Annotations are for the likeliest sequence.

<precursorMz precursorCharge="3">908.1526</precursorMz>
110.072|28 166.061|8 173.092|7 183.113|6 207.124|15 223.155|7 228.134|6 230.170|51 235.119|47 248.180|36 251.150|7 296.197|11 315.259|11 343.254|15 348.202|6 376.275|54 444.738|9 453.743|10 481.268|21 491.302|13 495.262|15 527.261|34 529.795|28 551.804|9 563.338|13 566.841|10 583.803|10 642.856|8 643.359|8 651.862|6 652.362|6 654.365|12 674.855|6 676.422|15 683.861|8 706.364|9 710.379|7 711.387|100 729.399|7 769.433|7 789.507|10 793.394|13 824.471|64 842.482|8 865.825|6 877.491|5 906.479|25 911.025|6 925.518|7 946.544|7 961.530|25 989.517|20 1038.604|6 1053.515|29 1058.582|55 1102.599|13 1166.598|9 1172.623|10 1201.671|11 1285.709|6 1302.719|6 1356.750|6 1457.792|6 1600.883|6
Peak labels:
immonium H: 110.07
internal-TA: 173.09
internal-PH-CO: 207.12
internal-HI-CO: 223.16
internal-LN: 228.13
cleaved tag: 230.17
internal-PH: 235.12
internal-HI: 251.15
a1: 315.26
b1: 343.25
internal-PHI: 348.20
y1: 376.28
y6++: 481.27
y2: 491.30
y7++: 529.80
y9++: 643.36
y3: 654.37
b4: 706.36
y4: 711.39
y11++: 729.40
b5: 793.39
y5: 824.47
b6-CH4SO: 842.48
b6: 906.48
y6: 961.53
b7-CH4SO: 989.52
b7: 1053.52
y7: 1058.58
b8-CH4SO: 1102.60
b8: 1166.60
y8: 1172.62
b9-CH4SO: 1201.67
y9: 1285.71
b10-CH4SO: 1302.72
y10: 1356.75
y11: 1457.79
b13-CH4SO: 1600.88
Proposed peptide: [TMT6plex]-LM[Oxidation]SESLM[Oxidation]LVTALNPHIGYDK[TMT6plex]
Est. probability: 99%
Other contenders: none found
Modifications: a TMT 6/10/11-plex tag on the N-terminus, oxidation on M2, oxidation on M7 and a TMT 6/10/11-plex tag on K20
Formula: C115[13C]8H202N26[15N]2O36S2
Mass error: -4.7 ppm
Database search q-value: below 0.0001
Order taken from the database: M2-E4

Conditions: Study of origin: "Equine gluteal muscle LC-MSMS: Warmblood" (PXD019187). Species: Equus caballus. Peptides were produced with trypsin as the protease. Instrument | Q Exactive HF.